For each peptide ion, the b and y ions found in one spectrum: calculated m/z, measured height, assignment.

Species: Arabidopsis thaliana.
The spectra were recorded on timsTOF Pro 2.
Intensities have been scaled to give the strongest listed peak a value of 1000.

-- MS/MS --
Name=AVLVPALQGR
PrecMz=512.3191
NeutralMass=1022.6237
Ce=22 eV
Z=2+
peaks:
284.197  307 [b3]
383.265  285 [b4]
473.283  260 [y4]
544.320  348 [y5]
641.373  1000 [y6]
740.441  199 [y7]
853.525  282 [y8]

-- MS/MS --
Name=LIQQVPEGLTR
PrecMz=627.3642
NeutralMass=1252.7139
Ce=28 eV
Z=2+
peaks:
355.234  364 [b3]
446.272  942 [y4]
483.293  532 [b4]
582.361  1000 [b5]
672.367  561 [y6]
899.495  416 [y8]
1027.553  58 [y9]

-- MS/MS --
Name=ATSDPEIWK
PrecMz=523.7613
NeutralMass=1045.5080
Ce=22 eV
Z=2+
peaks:
375.151  475 [b4]
575.319  695 [y4]
601.246  1000 [b6]
672.372  746 [y5]
714.330  551 [b7]
787.398  796 [y6]
874.430  712 [y7]
975.478  508 [y8]

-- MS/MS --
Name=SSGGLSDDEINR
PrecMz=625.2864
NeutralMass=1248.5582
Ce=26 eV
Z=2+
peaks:
402.198  716 [b5]
489.230  614 [b6]
531.289  819 [y4]
604.257  425 [b7]
719.284  630 [b8]
761.342  851 [y6]
848.327  937 [b9]
848.374  1000 [y7]
961.411  1000 [b10]
961.458  433 [y8]
1018.480  299 [y9]

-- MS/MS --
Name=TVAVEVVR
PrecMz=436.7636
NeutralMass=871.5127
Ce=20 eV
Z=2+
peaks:
371.229  535 [b4]
373.256  320 [y3]
502.298  1000 [y4]
601.367  403 [y5]
672.404  801 [y6]
771.472  220 [y7]

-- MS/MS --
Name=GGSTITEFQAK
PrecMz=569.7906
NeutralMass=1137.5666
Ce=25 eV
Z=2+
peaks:
303.130  1000 [b4]
416.214  983 [b5]
493.277  705 [y4]
622.320  795 [y5]
723.367  828 [y6]
793.373  713 [b8]
836.451  713 [y7]